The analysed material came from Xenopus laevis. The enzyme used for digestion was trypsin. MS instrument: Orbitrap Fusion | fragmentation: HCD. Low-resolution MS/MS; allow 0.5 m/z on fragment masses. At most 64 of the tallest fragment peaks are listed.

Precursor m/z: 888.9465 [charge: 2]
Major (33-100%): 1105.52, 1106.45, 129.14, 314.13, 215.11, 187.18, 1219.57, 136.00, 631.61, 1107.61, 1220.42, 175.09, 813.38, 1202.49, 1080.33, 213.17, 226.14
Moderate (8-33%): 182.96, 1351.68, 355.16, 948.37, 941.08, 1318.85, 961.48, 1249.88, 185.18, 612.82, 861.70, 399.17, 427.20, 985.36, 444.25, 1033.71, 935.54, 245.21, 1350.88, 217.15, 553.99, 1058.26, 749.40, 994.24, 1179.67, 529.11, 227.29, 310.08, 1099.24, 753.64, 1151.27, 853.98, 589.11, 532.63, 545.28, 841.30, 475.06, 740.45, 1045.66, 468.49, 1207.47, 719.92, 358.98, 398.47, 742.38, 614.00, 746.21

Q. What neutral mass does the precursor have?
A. It is 1775.878 Da, since (m/z − 1.00728) × 2 gives that value.

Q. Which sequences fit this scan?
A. TIVLMNPFDDDLVER
Estimated probability: 0.99
Other candidates: nothing close

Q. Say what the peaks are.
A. 175.09 = y(1); 746.21 = y(6); 1105.52 = y(9); 1219.57 = y(10); 215.11 = b(2); 314.13 = b(3); 427.20 = b(4); 187.18 = a(2); 1106.45 = y(9) iso1; 1220.42 = y(10) iso1